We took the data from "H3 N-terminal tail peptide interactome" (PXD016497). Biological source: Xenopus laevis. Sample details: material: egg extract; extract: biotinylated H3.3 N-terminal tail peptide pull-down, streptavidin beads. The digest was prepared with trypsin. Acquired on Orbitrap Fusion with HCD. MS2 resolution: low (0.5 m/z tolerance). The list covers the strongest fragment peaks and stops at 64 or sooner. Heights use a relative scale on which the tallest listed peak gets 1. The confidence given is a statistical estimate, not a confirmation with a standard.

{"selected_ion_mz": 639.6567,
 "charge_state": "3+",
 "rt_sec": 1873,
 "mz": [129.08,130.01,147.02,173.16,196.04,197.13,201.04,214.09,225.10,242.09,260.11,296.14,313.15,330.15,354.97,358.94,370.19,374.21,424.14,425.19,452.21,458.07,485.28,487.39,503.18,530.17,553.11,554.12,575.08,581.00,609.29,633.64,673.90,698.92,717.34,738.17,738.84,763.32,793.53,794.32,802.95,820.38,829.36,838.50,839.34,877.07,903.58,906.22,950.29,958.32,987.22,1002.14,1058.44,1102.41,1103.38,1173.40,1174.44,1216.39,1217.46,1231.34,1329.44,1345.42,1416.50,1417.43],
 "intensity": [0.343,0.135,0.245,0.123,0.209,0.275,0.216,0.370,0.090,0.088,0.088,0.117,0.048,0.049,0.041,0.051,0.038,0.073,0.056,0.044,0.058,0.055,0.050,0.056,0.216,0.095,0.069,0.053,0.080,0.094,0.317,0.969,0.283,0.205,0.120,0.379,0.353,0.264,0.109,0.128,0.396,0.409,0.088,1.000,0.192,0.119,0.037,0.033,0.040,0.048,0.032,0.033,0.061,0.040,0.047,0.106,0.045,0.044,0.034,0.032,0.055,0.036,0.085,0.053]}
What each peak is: y1 +K (147.02); y2 +I (260.11); y3 +N (374.21); y4 +E (503.18); y6 +VD (717.34); y8 +SV (903.58); y8^2+ (452.21); y9^2+ +R (530.17); y10^2+ +T (581.00); y11^2+ +G (609.29); y12^2+ +E (673.90); y13^2+ +E (738.17); y14^2+ +E (802.95); y15^2+ +A (838.50); b2 +QL (242.09); b3 +A (313.15); y1-H2O (129.08); y4-H2O (485.28); b2-NH3 (225.10); b3-NH3 (296.14); b4-H2O (424.14); b5-H2O (553.11); b13-H2O^2+ (698.92); b14-H2O^2+ (763.32); b15-H2O^2+ (820.38); b16-H2O^2+ (877.07); a2 (214.09); y14-NH3^2+ or y14-H2O^2+ (794.32); b15^2+ or y15-H2O^2+ (829.36); prec-H2O^3+ (633.64)
Candidate peptides:
* QLAEEEGTRSVVDENIK | 99%
Formula: C79H133N23O32
Calculated monoisotopic mass: 1915.9487 Da
Cleavages seen: 13 of 16
Source protein: acetyl-CoA carboxylase (acaca.S, A0A1L8H7I7)
Position in protein: 2279-2295
Residues the ladder does not order: Q1-L2, S10-V11, V12-D13